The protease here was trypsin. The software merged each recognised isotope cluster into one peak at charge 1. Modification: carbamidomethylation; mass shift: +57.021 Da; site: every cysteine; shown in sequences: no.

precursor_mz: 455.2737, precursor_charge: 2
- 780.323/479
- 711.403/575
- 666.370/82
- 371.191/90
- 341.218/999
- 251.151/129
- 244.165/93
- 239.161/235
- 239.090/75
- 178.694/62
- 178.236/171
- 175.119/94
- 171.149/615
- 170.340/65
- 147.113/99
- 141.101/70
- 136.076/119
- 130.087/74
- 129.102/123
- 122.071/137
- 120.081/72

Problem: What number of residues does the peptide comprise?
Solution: It has 9 residues.

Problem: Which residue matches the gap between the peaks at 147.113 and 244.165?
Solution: The spacing comes out at 97.052. That corresponds to proline (P), residue mass 97.053.

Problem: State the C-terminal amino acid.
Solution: K = lysine.

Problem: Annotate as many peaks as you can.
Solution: y1 +K 147.113, y2 +P 244.165, y3 +P 341.218, y7 711.403, b4 371.191, y1-H2O 129.102, y1-NH3 130.087, a2 171.149

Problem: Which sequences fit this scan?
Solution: VVN(+0.98)GVVPPK, probability 95%

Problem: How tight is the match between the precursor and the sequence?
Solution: The error is -0.3 ppm relative to the theoretical m/z of 455.2738.

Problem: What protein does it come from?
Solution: DnaJ homolog subfamily C member 2 (LOC113502036, A0A7E5WEU6, Trichoplusia ni), residues 539 to 547.

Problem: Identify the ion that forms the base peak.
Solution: m/z 341.218 represents y3, namely the last 3 residues (PPK), charge 1+.

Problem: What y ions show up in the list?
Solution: y1, y2, y3 and y7.